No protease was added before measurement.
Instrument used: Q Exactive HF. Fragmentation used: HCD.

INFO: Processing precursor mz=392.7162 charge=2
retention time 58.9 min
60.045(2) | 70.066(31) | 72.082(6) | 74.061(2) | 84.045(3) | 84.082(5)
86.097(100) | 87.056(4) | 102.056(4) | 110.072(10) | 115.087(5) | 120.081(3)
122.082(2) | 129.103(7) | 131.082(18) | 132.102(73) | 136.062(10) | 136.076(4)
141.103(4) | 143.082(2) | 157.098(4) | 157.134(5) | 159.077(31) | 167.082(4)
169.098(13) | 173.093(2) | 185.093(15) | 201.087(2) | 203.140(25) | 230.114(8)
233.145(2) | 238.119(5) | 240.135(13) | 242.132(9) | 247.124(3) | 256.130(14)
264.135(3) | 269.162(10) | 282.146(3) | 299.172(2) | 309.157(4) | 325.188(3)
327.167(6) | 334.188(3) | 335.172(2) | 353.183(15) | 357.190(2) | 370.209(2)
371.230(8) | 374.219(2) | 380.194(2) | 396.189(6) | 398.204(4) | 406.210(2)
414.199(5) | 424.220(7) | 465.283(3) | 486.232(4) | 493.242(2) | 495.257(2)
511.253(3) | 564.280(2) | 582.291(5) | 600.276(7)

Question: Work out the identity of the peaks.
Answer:
132.102: y1+ +L
203.140: y2+ +A
371.230: y4+ +PA
159.077: b2+ +SA
230.114: b3+ +A
327.167: b4+ +P
414.199: b5+ +S
511.253: b6+ +P
582.291: b7+ +A
309.157: b4-H2O+
396.189: b5-H2O+
493.242: b6-H2O+
564.280: b7-H2O+
60.045: a1+
131.082: a2+
299.172: a4+
115.087: internal AA-CO
141.103: internal AP-CO
143.082: internal AA
157.098: internal PS-CO
167.082: internal PS-H2O
169.098: internal AP
185.093: internal PS
238.119: internal APS-H2O
240.135: internal AAP
256.130: internal APS
264.135: internal PSP-H2O
282.146: internal PSP
353.183: internal APSP
424.220: internal PSPAA
70.066: Imm-P
86.097: Imm-L/I

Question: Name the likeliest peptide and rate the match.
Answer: {"SAAPSPAAL": "95%"}